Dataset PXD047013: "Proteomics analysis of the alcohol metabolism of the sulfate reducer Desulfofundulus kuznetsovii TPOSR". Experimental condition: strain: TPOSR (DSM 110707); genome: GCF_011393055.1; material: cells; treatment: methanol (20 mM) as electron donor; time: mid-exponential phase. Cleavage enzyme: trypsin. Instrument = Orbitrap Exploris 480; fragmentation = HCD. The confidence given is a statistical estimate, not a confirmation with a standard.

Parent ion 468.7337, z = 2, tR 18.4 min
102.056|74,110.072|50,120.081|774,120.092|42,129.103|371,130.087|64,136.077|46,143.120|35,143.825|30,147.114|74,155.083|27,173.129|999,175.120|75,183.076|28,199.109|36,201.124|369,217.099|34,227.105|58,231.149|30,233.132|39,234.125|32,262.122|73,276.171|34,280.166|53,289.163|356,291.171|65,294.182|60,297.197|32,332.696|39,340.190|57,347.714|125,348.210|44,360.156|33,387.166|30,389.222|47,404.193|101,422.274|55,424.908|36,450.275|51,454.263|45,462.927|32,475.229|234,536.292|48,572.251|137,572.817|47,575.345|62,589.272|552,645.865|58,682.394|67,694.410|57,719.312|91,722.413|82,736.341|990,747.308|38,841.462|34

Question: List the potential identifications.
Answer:
* SLFNADNR - 99%

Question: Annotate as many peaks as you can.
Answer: 120.081 immonium F, 173.129 a2, 175.120 y1, 201.124 b2, 234.125 int(FN-CO), 262.122 int(FN), 289.163 y2, 387.166 y3-NH3, 404.193 y3, 475.229 y4, 572.251 y5-NH3, 589.272 y5, 719.312 y6-NH3, 736.341 y6